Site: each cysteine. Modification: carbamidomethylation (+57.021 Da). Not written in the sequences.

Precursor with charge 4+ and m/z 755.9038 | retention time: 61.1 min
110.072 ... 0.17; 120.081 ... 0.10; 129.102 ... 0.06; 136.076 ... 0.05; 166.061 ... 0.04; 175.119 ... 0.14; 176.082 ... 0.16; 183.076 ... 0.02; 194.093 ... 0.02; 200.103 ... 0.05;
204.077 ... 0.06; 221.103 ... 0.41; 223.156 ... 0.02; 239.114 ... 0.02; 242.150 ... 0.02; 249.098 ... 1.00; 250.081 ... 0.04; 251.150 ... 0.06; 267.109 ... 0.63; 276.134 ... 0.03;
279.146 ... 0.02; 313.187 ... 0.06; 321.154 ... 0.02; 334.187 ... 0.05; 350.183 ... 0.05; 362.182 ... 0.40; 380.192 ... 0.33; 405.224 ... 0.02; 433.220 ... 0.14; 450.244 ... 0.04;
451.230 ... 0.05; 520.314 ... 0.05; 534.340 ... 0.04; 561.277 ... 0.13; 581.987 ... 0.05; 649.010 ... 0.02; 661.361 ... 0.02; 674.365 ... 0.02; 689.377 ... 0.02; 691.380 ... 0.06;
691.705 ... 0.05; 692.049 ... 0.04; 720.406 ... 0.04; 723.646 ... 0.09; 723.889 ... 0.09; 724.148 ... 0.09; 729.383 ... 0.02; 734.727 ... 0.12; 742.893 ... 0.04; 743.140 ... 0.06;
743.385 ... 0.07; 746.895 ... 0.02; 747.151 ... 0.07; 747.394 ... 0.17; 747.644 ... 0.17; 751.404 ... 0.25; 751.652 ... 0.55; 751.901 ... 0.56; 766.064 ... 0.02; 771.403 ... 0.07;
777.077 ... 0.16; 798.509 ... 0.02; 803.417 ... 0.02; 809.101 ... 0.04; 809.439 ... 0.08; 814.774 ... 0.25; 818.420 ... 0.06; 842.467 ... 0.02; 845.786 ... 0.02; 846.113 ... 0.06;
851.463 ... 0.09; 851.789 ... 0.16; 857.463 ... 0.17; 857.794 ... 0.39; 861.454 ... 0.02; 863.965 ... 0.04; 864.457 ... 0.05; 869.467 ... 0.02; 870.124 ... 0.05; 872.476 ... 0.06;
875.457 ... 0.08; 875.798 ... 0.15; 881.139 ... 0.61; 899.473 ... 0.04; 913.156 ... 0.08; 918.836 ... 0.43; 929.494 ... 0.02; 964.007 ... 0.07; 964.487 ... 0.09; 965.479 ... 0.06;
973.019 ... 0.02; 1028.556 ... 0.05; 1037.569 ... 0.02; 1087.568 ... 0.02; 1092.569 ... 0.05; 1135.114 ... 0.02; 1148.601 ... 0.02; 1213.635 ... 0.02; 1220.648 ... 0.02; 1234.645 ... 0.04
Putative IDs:
1. EHLAQLQEKAEQIAGRMLRFSVFYR - 0.99
Calculated mass: 3019.5814 Da; Precursor error: +1.5 ppm; Share of listed intensity explained: 68%; Measured neutral mass: 3019.586 Da; Order taken from the database: Q7-E8, K9-A10, Q12-I13, A14-R19, F20-V22, F23-Y24
Interpreted peaks:
| m/z | ion |
|---|---|
| 110.072 | H immonium |
| 120.081 | F immonium |
| 136.076 | Y immonium |
| 175.119 | y(1) |
| 200.103 | AQ internal |
| 223.156 | HL-CO internal |
| 239.114 | a(2) |
| 242.150 | QL internal |
| 249.098 | b(2)-H2O |
| 251.150 | HL internal |
| 267.109 | b(2) |
| 313.187 | LAQ internal |
| 321.154 | y(2)-NH3 |
| 362.182 | b(3)-H2O |
| 380.192 | b(3) |
| 433.220 | b(4)-H2O |
| 450.244 | HLAQ internal |
| 451.230 | b(4) |
| 561.277 | b(5)-H2O |
| 581.987 | y(14)+++ |
| 674.365 | b(6)-H2O |
| 689.377 | y(23)++++ |
| 691.380 | y(17)+++ |
| 723.646 | y(24)++++ |
| 742.893 | y(12)-H2O++ |
| 743.385 | y(12)-NH3++ |
| 751.404 | precursor-H2O++++ |
| 751.652 | precursor-NH3++++ |
| 751.901 | y(12)++ |
| 777.077 | y(19)+++ |
| 814.774 | y(20)+++ |
| 818.420 | y(6) |
| 846.113 | b(22)+++ |
| 857.463 | y(21)+++ |
| 857.794 | y(21)+++ iso1 |
| 863.965 | y(14)-NH3++ |
| 872.476 | y(14)++ |
| 881.139 | y(22)+++ |
| 918.836 | y(23)+++ |
| 964.007 | y(16)-NH3++ |
| 1092.569 | y(18)-NH3++ |
| 1148.601 | b(10) |

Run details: Sample organism: Homo sapiens. Cleaved with trypsin. The data were collected using HCD fragmentation.